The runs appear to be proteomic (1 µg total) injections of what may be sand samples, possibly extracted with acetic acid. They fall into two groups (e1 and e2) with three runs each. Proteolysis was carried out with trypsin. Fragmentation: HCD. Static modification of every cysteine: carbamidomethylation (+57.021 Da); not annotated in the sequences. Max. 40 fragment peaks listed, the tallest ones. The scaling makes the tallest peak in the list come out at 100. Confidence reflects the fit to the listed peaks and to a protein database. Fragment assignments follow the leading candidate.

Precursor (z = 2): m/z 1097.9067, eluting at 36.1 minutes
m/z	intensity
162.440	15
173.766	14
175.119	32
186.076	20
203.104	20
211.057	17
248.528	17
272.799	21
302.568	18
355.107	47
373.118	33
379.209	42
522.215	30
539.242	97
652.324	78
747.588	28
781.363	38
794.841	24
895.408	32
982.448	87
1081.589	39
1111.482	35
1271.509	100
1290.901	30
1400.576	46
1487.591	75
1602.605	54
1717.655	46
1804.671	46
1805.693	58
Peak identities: 175.12 -> y1+; 203.10 -> a2+; 373.12 -> b3-H2O+; 379.21 -> y3+; 522.22 -> y4-NH3+; 539.24 -> y4+; 652.32 -> y5+; 781.36 -> y6+; 895.41 -> y7+; 982.45 -> y8+; 1111.48 -> y9+; 1271.51 -> y10+; 1400.58 -> y11+; 1487.59 -> y12+; 1602.61 -> y13+; 1717.66 -> y14+; 1804.67 -> y15+
Best candidate: ETCSDDSECESNELCGFR
Chance of being right: 99%
Alternative assignments: none found
Chemical formula: C83H127N25O39S3
Monoisotopic mass: 2193.7885 Da
Precursor error: +4.7 ppm
Residues the ladder does not order: E1-C3, G16-F17